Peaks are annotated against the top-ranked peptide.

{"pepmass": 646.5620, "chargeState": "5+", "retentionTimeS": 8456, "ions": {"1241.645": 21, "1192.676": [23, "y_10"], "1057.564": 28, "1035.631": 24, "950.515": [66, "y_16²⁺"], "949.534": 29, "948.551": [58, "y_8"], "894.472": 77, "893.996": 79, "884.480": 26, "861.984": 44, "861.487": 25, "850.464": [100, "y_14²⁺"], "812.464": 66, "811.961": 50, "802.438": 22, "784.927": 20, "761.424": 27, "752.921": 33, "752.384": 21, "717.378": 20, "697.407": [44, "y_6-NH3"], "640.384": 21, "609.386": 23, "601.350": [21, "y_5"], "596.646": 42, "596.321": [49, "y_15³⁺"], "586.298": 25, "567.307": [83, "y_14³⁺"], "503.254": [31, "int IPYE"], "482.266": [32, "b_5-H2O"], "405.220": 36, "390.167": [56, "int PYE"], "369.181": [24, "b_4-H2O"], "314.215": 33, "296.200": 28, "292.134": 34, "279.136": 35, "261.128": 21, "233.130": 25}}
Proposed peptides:
1. GELSIIPYEITLLSPC(+57.02)LHMLPHLHFGLK [highly likely, 90%]
Elemental formula: C151H238N36O38S2; Precursor mass error: +15.4 ppm; Intensity explained: 39%; Bond coverage: 6 of 27; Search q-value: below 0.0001; Protein: Lysine--tRNA ligase (KARS1, Q15046); Residues: 194-221; Residues the ladder does not order: G1-L12, P15-H18, M19-L20, P21-L23, H24-K28

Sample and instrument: The sample was sourced from Homo sapiens. Sample details: strain: HK-2; material: cells. The digesting enzyme was trypsin. Mass spectrometer: Q Exactive. Fragmentation method: HCD.